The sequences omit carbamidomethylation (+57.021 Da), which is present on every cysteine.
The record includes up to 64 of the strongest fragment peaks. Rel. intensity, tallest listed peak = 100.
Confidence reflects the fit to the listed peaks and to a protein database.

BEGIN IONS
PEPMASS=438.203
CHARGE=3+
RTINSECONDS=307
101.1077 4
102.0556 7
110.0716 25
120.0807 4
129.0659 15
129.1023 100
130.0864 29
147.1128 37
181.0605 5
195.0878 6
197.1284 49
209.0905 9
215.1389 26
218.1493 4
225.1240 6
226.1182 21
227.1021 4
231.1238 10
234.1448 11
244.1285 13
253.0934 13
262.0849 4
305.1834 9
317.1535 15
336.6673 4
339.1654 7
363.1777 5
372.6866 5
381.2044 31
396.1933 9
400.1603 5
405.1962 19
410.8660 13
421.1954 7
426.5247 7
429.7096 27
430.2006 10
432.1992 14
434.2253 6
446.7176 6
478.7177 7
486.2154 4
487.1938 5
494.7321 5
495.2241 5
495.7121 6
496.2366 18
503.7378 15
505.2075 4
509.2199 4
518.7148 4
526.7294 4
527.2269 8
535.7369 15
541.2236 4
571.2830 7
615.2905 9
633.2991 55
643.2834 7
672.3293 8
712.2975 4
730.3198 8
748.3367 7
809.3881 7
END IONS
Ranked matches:
1) EINM(ox)HTHESAK (confidence 99%)
Molecular formula: C53H85N17O20S; Share of listed intensity explained: 47%; Backbone bonds with an ion: 9 of 10; Protein match: FAD-binding PCMH-type domain-containing protein (MARPO_0013s0153, A0A2R6XIP6); Taxon: Marchantia polymorpha; Order not fixed by the main ion series: E1-I2
Assigned peaks:
* 147.1128 = y1
* 218.1493 = y2
* 305.1834 = y3
* 434.2253 = y4
* 571.2830 = y5
* 672.3293 = y6
* 336.6673 = y6(2+)
* 809.3881 = y7
* 405.1962 = y7(2+)
* 478.7177 = y8(2+)
* 535.7369 = y9(2+)
* 129.1023 = y1-H2O
* 130.0864 = y1-NH3
* 396.1933 = y7-H2O(2+)
* 446.7176 = y8-CH4SO(2+)
* 503.7378 = y9-CH4SO(2+)
* 526.7294 = y9-H2O(2+)
* 527.2269 = y9-NH3(2+)
* 225.1240 = b2-H2O
* 339.1654 = b3-H2O
* 495.7121 = b8-H2O(2+)
* 102.0556 = a1
* 215.1389 = a2
* 432.1992 = p-H2O(3+)
* 101.1077 = imm. K
* 110.0716 = imm. H

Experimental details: The sample was taken from Marchantia polymorpha. Experimental condition: run type: fraction series; material: thallus with rhizoids; pooled conditions: Tak-1, Tak-2, Mpfer-1, Mpmri-1; extract: strong cation exchange fractionation; fraction: SCX fraction 8. Cleaved with trypsin. How were the spectra acquired? On Q Exactive Plus, using HCD.